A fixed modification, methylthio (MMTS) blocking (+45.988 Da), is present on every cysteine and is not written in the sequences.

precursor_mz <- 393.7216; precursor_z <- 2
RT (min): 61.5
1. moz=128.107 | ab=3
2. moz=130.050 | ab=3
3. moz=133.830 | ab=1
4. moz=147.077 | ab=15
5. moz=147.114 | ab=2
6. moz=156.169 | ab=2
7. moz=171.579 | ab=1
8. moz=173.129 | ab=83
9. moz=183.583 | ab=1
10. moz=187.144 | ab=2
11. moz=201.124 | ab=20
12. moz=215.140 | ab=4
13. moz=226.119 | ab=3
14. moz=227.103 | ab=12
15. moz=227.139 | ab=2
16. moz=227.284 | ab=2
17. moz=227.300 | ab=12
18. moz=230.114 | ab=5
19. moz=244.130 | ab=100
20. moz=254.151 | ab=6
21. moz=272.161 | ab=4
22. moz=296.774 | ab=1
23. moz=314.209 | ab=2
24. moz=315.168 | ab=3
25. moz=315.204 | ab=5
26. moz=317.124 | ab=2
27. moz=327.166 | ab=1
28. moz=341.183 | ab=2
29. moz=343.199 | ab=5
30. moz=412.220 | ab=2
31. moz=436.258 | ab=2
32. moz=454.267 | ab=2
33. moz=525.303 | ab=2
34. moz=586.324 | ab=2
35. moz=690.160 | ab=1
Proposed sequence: SILTGAPQ
Confidence: 98%
Not ruled out: n/a
PTMs: none | Formula: C34H59N9O12 | Calculated mass: 785.4283 Da | Mass error: +0.4 ppm | Matched intensity: 87% | Measured neutral mass: 785.429 Da | Order not shown by the fragments: S1-I2, T4-G5
Peaks accounted for: {"y1": 147.08, "y2": 244.13, "y3": 315.17, "y6": 586.32, "b2": 201.12, "b3": 314.21, "y1-NH3": 130.05, "y2-H2O": 226.12, "y2-NH3": 227.10, "b5-H2O": 454.27, "b6-H2O": 525.30, "a2": 173.13, "internal LT-CO": 187.14, "internal LT": 215.14, "internal TGA": 230.11, "internal LTG-H2O": 254.15, "internal LTG": 272.16, "internal TGAP": 327.17, "internal LTGA": 343.20}

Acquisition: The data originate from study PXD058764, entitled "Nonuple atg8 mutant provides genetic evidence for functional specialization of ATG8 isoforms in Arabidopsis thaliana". The sample originates from Arabidopsis thaliana. Sample conditions: strain: Col-0; material: seedlings, 7-day-old; extract: streptavidin pull-down of biotinylated proteins, on-bead trypsin digest. The digesting enzyme was trypsin. Precursors were fragmented using HCD; instrument: Orbitrap Exploris 480.